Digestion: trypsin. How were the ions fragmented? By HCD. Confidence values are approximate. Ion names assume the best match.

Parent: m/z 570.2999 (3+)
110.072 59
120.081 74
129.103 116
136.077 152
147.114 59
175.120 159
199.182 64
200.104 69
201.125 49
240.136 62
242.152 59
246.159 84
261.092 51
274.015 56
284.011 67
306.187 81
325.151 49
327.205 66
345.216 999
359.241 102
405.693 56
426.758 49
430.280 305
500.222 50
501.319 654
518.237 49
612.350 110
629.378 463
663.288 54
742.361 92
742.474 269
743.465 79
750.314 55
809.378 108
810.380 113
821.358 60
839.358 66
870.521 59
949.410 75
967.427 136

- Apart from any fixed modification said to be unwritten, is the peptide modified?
  Modifications to report: none.

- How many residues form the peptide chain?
  It contains 15 residues.

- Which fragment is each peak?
  136.08 -> Imm-Y | 175.12 -> y1 | 200.10 -> internal AQ | 240.14 -> b2-H2O | 242.15 -> internal QL | 246.16 -> y2 | 261.09 -> internal ME | 327.21 -> internal AALA | 359.24 -> y3 | 430.28 -> y4 | 500.22 -> b4-H2O | 501.32 -> y5 | 518.24 -> b4 | 612.35 -> y6-NH3 | 629.38 -> y6 | 663.29 -> b5-H2O | 750.31 -> b6-H2O | 821.36 -> b7-H2O | 839.36 -> b7 | 870.52 -> y8 | 949.41 -> b8-H2O | 967.43 -> b8

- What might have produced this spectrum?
  EKMEYSAQLQAALAR, very high, 99%

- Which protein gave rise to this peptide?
  Tyrosine-protein phosphatase non-receptor type 14 (PTPN14, Q15678), residues 729 to 743.

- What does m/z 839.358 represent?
  That peak, m/z 839.358, is b7: the first 7 residues (EKMEYSA), charge 1+.